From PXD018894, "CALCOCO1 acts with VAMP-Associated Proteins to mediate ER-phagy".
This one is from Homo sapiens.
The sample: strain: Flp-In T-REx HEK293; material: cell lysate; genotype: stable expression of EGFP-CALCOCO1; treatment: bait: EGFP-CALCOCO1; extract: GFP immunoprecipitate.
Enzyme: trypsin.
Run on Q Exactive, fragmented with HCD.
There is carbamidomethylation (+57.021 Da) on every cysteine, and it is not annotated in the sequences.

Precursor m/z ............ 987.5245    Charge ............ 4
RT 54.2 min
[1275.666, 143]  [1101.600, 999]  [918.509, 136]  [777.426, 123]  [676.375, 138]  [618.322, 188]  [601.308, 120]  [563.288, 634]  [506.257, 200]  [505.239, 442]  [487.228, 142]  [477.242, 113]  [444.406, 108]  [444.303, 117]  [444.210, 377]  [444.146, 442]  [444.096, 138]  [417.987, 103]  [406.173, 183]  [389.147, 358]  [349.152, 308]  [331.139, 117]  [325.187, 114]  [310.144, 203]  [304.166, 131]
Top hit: NSFGVIPSTPLAIHTPLM[Oxidation]PNQSIDVSLPLNTLGPVM[Dioxidation]K
Posterior probability: 35%
Observed mass: 3946.069 Da
Peaks accounted for:
| m/z | ion |
|---|---|
| 304.166 | int. FGV |
| 310.144 | y2 |
| 325.187 | int. PLN |
| 331.139 | b3-H2O |
| 349.152 | b3 |
| 389.147 | b4-NH3 |
| 406.173 | b4 |
| 444.210 | int. QSID |
| 487.228 | b5-H2O |
| 505.239 | b5 |
| 506.257 | y4 |
| 563.288 | y5 |
| 601.308 | b6-NH3 |
| 618.322 | b6 |
| 676.375 | y6 |
| 777.426 | y7 |
| 1101.600 | y10 |